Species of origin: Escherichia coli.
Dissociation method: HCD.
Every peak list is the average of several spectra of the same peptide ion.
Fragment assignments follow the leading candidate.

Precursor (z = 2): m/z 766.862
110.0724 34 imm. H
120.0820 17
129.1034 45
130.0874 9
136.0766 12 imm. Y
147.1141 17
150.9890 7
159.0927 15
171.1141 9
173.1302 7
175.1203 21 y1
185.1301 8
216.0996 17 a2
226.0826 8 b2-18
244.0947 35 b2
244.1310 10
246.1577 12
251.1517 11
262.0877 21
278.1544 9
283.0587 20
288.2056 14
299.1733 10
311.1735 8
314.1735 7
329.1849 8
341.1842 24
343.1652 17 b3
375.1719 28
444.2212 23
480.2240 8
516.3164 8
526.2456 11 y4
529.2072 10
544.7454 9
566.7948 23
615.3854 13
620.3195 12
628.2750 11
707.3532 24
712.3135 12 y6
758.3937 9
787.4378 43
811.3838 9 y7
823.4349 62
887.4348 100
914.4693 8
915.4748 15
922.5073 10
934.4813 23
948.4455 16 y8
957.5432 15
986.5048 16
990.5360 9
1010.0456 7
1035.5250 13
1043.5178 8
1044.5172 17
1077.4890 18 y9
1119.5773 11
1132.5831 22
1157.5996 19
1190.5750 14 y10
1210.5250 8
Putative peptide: DQVIEHVADMYGR
Chance of being right: 0.99
Monoisotopic mass: 1531.7089 Da
Bonds covered: 8 of 12
Source protein: DNA polymerase III subunit alpha (dnaE, P10443)
Location: 412-424
Order not shown by the fragments: D1-Q2, A8-D9, M10-G12